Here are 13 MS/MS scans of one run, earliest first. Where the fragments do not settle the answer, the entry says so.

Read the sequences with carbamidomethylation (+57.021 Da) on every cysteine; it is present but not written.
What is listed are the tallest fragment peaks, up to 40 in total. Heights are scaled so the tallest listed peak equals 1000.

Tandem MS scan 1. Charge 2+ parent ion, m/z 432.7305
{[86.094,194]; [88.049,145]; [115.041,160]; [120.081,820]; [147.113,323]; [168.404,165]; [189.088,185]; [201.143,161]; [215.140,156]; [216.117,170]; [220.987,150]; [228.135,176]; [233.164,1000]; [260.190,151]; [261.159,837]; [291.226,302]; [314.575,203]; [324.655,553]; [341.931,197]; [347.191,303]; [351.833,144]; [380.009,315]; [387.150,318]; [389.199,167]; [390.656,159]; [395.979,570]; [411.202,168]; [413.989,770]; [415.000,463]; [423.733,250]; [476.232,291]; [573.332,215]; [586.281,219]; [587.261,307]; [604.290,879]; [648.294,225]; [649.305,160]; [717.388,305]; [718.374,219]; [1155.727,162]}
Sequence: FLQEEAK (near certain, 99%)
Calculated monoisotopic mass: 863.4389 Da; Share of listed intensity explained: 43%; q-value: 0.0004
Fragment matches:
86.094,immonium L/I
120.081,immonium F
147.113,y1
233.164,a2
261.159,b2
347.191,y3
387.150,internal QEE
476.232,y4
586.281,y5-H2O
587.261,y5-NH3
604.290,y5

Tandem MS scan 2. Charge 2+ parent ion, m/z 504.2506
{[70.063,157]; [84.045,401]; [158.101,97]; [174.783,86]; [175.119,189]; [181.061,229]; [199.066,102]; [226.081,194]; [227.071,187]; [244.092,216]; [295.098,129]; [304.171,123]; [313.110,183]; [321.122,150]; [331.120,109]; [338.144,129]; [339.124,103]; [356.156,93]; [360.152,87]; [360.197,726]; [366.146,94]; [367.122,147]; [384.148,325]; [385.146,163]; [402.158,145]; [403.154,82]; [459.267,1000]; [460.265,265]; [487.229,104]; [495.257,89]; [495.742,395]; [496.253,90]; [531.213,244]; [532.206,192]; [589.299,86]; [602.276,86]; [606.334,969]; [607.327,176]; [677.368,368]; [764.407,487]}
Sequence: ENSAFVNAR (near certain, 99%)
Calculated monoisotopic mass: 1006.4832 Da; Share of listed intensity explained: 68%; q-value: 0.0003
Fragment matches:
84.045,immonium E-H2O
175.119,y1
226.081,b2-H2O
244.092,b2
313.110,b3-H2O
331.120,b3
360.197,y3
384.148,b4-H2O
402.158,b4
459.267,y4
495.742,parent-NH3++
531.213,b5-H2O
532.206,b5-NH3
589.299,y5-NH3
606.334,y5
677.368,y6
764.407,y7

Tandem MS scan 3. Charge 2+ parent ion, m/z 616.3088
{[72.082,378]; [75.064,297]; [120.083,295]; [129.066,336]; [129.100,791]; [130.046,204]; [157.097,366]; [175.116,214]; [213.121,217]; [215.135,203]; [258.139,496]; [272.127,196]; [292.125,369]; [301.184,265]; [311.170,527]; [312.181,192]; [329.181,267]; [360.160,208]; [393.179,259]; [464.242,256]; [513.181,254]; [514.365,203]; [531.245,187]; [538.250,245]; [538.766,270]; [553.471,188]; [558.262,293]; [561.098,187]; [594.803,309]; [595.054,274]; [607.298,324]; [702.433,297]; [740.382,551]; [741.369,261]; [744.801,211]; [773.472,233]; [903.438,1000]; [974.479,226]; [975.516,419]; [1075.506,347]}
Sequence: GVTAYGFDFVR (near certain, 99%)
Calculated monoisotopic mass: 1230.6033 Da; Share of listed intensity explained: 46%; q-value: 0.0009
Fragment matches:
72.082,immonium V
120.083,immonium F
129.100,a2
157.097,b2
175.116,y1
301.184,a4
311.170,b4-H2O
329.181,b4
393.179,internal TAYG
607.298,parent-H2O++
740.382,y6
903.438,y7
974.479,y8
1075.506,y9

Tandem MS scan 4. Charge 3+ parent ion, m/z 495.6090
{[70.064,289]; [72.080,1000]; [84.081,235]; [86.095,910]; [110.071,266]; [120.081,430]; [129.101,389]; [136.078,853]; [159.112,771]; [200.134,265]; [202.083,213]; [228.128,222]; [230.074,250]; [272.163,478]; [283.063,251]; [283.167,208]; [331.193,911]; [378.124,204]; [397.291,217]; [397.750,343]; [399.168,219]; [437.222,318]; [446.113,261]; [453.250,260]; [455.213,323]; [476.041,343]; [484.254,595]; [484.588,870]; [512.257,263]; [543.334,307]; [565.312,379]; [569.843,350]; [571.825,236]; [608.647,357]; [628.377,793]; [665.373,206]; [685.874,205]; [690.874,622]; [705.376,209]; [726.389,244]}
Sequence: NDSYVLHLVLPSK (very likely, 90%)
Calculated monoisotopic mass: 1483.8035 Da; Share of listed intensity explained: 41%; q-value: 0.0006
Fragment matches:
70.064,immonium P
72.080,immonium V
84.081,immonium K-NH3
86.095,immonium L/I
110.071,immonium H
129.101,y1-H2O
136.078,immonium Y
202.083,a2
230.074,b2
331.193,y3
512.257,b9-H2O++
628.377,y11++
685.874,y12++

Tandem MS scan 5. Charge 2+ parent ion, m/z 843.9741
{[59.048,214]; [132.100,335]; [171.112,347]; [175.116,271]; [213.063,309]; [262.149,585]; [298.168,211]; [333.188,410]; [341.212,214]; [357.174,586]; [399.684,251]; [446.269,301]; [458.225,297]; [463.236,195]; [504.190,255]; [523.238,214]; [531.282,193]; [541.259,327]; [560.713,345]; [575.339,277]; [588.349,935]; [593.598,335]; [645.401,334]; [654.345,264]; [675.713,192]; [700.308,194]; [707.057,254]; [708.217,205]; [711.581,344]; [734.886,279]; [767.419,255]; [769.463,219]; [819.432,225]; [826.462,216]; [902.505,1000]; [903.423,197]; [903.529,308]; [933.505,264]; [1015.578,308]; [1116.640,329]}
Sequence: LGGETLTISQVAAIASR (near certain, 99%)
Calculated monoisotopic mass: 1685.9312 Da; Share of listed intensity explained: 46%; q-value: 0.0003
Fragment matches:
171.112,b2
175.116,y1
262.149,y2
333.188,y3
357.174,b4
446.269,y4
458.225,b5
588.349,y6
654.345,b7-H2O
767.419,b8-H2O
902.505,y9
1015.578,y10
1116.640,y11

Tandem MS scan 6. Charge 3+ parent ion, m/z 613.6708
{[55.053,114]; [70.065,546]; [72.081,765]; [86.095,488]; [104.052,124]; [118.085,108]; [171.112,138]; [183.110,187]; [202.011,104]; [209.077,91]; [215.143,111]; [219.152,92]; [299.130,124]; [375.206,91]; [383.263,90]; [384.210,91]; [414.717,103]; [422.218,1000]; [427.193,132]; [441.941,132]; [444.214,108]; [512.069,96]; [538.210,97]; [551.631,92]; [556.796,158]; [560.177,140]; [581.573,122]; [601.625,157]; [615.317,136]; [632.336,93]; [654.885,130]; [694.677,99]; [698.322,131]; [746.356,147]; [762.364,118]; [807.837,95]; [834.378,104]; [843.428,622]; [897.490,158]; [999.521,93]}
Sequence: GSNIELILGVPNSELQR (very likely, 90%)
Calculated monoisotopic mass: 1837.9898 Da; Share of listed intensity explained: 57%; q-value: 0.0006
Fragment matches:
70.065,immonium P
72.081,immonium V
86.095,immonium L/I
171.112,internal LG
383.263,internal ILGV
422.218,y7++
556.796,y10++
615.317,y5-NH3
632.336,y5
843.428,y7
897.490,b9
999.521,y9

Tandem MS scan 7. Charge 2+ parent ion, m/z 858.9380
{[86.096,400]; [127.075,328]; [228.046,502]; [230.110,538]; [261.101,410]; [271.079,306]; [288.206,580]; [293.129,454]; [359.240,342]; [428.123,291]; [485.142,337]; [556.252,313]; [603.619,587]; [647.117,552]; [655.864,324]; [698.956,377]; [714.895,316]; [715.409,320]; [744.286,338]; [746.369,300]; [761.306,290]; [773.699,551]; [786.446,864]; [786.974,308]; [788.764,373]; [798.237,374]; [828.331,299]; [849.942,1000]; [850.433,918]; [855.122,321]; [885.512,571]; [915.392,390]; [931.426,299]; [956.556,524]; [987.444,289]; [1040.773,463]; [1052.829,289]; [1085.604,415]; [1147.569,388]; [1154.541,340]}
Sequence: QCSSGLQAVADVAAAIR (very likely, 90%)
Calculated monoisotopic mass: 1715.8625 Da; Share of listed intensity explained: 40%; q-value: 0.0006
Fragment matches:
86.096,immonium L/I
261.101,a2
288.206,y2
359.240,y3
714.895,y15++
715.409,y7
744.286,b7-NH3
786.446,y8
849.942,parent-H2O++
850.433,parent-NH3++
885.512,y9
931.426,b9
956.556,y10

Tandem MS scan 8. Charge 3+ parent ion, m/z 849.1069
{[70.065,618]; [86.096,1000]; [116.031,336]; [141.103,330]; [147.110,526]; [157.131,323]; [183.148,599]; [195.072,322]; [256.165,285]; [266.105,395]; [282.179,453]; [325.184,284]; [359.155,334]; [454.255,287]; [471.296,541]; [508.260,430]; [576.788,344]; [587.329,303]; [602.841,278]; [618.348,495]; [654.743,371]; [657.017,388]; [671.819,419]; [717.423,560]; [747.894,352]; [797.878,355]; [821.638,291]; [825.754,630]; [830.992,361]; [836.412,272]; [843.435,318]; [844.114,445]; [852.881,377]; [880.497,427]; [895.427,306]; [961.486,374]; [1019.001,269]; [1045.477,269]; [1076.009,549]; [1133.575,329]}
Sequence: APLIDNPDFKDDPNLYVFPNLK (very likely, 90%)
Calculated monoisotopic mass: 2544.2900 Da; Share of listed intensity explained: 43%; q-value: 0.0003
Fragment matches:
70.065,immonium P
86.096,immonium L/I
141.103,a2
147.110,y1
282.179,b3
325.184,internal PNL
359.155,internal KDD
471.296,y4
602.841,y10++
717.423,y6
836.412,b8
843.435,parent-NH3+++
880.497,y7
961.486,y16++
1076.009,y18++

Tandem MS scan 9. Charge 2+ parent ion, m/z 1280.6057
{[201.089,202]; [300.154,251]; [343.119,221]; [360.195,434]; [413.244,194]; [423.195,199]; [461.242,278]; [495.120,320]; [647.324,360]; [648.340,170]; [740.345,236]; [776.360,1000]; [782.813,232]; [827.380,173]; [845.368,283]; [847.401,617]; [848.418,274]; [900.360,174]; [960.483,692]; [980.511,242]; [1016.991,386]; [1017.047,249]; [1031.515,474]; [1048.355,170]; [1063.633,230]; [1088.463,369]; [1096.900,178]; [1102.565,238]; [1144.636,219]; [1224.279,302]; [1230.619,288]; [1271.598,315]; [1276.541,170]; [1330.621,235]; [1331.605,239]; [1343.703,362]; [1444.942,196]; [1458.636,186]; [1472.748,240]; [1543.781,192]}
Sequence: AVELDTESDGAEIQAALAEWTGQR (near certain, 99%)
Calculated monoisotopic mass: 2559.2089 Da; Share of listed intensity explained: 64%; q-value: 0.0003
Fragment matches:
300.154,b3
360.195,y3
413.244,b4
461.242,y4
647.324,y5
740.345,b7-H2O
776.360,y6
827.380,b8-H2O
847.401,y7
960.483,y8
1016.991,y19++
1031.515,y9
1088.463,b11
1102.565,y10
1230.619,y11
1271.598,parent-H2O++
1330.621,b13
1343.703,y12
1458.636,b14
1472.748,y13
1543.781,y14

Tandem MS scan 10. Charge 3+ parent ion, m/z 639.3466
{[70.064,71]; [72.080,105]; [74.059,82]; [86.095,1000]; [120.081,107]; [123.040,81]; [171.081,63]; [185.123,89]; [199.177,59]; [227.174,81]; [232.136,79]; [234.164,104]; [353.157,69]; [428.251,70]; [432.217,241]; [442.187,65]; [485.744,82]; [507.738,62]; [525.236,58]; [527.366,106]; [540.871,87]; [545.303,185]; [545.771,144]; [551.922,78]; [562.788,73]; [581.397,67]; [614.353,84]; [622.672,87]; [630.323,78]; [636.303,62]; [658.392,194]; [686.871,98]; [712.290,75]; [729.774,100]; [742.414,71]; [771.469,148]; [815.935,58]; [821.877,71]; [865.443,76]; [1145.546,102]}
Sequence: WVFPETNTGIIILAEGR (very likely, 90%)
Calculated monoisotopic mass: 1915.0203 Da; Share of listed intensity explained: 55%; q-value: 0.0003
Fragment matches:
70.064,immonium P
72.080,immonium V
74.059,immonium T
86.095,immonium L/I
120.081,immonium F
227.174,internal II
232.136,y2
432.217,y4
545.303,y5
658.392,y6
742.414,y14++
771.469,y7
815.935,y15++
1145.546,b10

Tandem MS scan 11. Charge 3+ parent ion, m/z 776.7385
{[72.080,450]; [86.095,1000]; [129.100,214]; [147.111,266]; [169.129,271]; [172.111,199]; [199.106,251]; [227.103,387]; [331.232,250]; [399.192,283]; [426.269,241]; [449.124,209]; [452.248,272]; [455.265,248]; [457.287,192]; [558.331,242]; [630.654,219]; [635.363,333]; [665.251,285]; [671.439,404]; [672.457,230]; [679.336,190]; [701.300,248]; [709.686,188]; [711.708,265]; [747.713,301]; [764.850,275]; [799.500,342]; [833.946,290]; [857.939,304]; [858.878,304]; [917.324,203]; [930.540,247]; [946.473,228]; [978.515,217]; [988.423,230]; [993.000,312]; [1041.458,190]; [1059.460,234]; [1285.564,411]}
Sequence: VLGASMCGPDAPEIMQGIAVALK (very likely, 90%)
Calculated monoisotopic mass: 2327.1687 Da; Share of listed intensity explained: 48%; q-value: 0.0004
Fragment matches:
72.080,immonium V
86.095,immonium L/I
129.100,y1-H2O
147.111,y1
199.106,internal PE-CO
227.103,internal PE
331.232,y3
635.363,y12++
671.439,y7
701.300,b7-H2O
799.500,y8
930.540,y9
988.423,b10
1041.458,b11-H2O
1059.460,b11
1285.564,b13

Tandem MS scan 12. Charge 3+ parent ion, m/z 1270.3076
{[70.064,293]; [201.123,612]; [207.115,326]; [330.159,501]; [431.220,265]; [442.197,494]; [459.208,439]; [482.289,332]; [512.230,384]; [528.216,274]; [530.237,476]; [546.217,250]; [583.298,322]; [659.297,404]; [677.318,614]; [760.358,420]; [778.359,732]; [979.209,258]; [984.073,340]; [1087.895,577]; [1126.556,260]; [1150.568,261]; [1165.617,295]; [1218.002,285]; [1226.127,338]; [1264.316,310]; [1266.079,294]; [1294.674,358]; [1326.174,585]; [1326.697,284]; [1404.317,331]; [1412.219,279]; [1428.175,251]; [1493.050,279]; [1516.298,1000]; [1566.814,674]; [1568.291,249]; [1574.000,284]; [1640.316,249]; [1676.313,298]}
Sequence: SLEEAFTPIGISDWNSIFWIAHPGGPAILDQVEAK (toss-up, 60%)
Fragment matches:
70.064,immonium P
201.123,b2
459.208,b4
512.230,b5-H2O
530.237,b5
659.297,b6-H2O
677.318,b6
760.358,b7-H2O
778.359,b7
1264.316,parent-H2O+++
1294.674,y13
1326.174,y24++
1412.219,b26++
1516.298,y28++
1566.814,y29++
1640.316,y30++

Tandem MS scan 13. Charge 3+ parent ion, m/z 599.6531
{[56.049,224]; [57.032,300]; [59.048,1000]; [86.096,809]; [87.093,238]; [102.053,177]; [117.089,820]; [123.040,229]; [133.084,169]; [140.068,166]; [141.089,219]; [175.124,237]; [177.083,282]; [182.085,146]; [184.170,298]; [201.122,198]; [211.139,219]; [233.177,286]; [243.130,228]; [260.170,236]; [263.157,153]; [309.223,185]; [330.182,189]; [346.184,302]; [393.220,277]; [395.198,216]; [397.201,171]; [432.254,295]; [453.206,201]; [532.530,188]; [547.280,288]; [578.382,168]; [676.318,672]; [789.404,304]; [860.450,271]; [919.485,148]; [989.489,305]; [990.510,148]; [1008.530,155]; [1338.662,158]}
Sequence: FTVLSFLEALEDSVAR (very likely, 90%)
Calculated monoisotopic mass: 1795.9356 Da; Share of listed intensity explained: 33%; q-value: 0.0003
Fragment matches:
86.096,immonium L/I
102.053,immonium E
330.182,b3-H2O
432.254,y4
547.280,y5
676.318,y6
789.404,y7
860.450,y8
919.485,b8-H2O
989.489,y9
990.510,b9-H2O
1008.530,b9

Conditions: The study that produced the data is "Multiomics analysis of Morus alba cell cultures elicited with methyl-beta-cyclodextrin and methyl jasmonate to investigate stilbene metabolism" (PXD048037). The sample analysed here came from Morus alba. Conditions of this sample: material: suspension culture cells; extract: total protein, phenol extraction, tryptic digest. Digestion was done with trypsin. Which instrument and fragmentation? 6550 iFunnel Q-TOF LC/MS and CID.